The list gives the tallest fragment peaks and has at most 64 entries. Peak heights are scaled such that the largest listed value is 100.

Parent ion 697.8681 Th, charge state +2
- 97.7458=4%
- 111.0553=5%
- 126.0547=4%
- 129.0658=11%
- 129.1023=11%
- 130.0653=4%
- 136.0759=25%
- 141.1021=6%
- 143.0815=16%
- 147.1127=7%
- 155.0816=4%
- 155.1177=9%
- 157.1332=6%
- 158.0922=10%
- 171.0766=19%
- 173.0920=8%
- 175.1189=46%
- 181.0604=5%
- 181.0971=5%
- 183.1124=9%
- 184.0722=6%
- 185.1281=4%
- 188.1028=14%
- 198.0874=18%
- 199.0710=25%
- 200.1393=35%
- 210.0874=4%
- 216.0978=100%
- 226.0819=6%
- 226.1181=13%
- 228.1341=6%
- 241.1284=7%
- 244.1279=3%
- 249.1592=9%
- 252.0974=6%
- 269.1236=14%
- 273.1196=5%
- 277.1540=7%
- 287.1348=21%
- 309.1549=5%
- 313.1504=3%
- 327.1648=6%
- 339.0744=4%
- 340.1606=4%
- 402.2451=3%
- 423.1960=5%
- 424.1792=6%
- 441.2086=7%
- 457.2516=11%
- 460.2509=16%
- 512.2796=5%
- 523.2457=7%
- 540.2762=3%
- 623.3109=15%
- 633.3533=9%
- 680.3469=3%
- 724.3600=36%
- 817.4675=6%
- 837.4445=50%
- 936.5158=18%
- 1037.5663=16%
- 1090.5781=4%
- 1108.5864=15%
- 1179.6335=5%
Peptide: NTAATVITYGIDR
Match probability: 99%
Could also be: -
Elemental formula: C60H99N17O21 | Precursor mass error: +1.1 ppm | Intensity explained: 66% | Bond coverage: 9 of 12 | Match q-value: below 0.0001 | Observed mass: 1393.722 Da | Stretches of unproven order: N1-T2, G10-D12
Peak identities:
immonium Y 136.0759
internal AA 143.0815
internal TA-H2O 155.0816
y1-NH3 158.0922
internal TA 173.0920
y1 175.1189
a2 188.1028
b2-H2O 198.0874
b2-NH3 199.0710
b2 216.0978
internal TAA-H2O 226.1181
internal TAA 244.1279
b3-H2O 269.1236
y2-NH3 273.1196
b3 287.1348
b4-H2O 340.1606
b5-H2O 441.2086
y4 460.2509
b6-H2O 540.2762
y5 623.3109
y6 724.3600
y7 837.4445
y8 936.5158
y9 1037.5663
y10-H2O 1090.5781
y10 1108.5864
y11 1179.6335

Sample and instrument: Species sampled: Priestia megaterium NBRC 15308 = ATCC 14581. Sample details: strain: NBRC 15308 (ATCC 14581). Protein digestion was performed with trypsin. Spectrometer: Q Exactive.